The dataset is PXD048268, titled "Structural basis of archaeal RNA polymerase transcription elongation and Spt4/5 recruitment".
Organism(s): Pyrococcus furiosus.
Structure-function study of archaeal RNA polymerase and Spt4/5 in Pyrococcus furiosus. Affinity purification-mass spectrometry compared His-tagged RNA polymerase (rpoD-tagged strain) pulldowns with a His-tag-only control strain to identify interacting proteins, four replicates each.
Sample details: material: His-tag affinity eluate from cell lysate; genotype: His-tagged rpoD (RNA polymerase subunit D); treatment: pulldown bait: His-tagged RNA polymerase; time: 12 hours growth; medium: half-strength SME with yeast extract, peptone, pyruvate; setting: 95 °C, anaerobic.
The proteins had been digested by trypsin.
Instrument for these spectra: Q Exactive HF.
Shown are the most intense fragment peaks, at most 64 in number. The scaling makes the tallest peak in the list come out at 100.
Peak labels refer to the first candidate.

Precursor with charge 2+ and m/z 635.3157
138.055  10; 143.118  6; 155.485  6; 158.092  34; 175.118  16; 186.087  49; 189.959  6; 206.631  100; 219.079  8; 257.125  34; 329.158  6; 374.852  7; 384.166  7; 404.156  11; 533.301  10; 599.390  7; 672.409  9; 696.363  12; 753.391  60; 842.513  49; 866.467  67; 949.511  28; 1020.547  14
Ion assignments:
y1 +R: 175.118
y5: 533.301
y6 +Y: 696.363
y7 +G: 753.391
y8 +L: 866.467
b2 +NA: 186.087
b3 +A: 257.125
b4 +M[+15.9949]: 404.156
y9-CH4SO: 949.511
y10-CH4SO: 1020.547
a2: 158.092
internal-AM[+15.9949]: 219.079
Plausible peptides: {"NAAM[+15.9949]LGYTGSIR": 0.99}
Modifications: oxidation on M4
Mass error: -1.2 ppm
Intensity explained: 62%
Bonds covered: 7 of 11
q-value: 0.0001
Protein's organism: Pyrococcus furiosus
Measured neutral mass: 1268.617 Da
Order taken from the database: N1-A2, T8-I11